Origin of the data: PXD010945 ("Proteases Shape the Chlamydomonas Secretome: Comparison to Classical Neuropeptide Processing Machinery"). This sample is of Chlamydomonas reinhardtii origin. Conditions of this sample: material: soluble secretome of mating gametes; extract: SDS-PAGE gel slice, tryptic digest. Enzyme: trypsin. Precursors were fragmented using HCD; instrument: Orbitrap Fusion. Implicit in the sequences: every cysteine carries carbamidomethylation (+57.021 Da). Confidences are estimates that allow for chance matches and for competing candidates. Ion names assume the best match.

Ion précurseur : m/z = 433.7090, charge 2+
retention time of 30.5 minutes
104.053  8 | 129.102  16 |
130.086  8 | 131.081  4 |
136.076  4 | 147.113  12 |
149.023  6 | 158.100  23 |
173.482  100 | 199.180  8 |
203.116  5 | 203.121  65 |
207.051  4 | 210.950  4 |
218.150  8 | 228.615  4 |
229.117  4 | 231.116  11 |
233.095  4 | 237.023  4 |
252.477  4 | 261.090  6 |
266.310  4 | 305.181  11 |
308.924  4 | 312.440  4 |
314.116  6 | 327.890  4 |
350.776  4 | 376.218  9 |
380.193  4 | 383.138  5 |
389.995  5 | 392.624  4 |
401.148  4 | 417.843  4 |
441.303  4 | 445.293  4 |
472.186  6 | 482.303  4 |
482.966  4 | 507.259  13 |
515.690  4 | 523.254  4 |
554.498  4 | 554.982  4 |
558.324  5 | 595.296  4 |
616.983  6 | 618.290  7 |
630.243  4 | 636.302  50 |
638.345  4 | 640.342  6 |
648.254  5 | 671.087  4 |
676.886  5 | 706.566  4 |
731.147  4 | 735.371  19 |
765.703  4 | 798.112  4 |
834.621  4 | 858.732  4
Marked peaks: 147.11 y1 | 218.15 y2 | 305.18 y3 | 376.22 y4 | 507.26 y5 | 636.30 y6 | 735.37 y7 | 231.12 b2 | 129.10 y1-18 | 130.09 y1-17 | 618.29 y6-18 | 203.12 a2 | 104.05 imm(M)
Candidate peptides:
1. MVEMASAK 99%
PTMs: none
Chemical formula: C35H63N9O12S2
Theoretical neutral mass: 865.4038 Da
Protein match: ribose-5-phosphate isomerase (CHLRE_03g187450v5, A8IRQ1)
Protein's organism: Chlamydomonas reinhardtii
Observed mass: 865.403 Da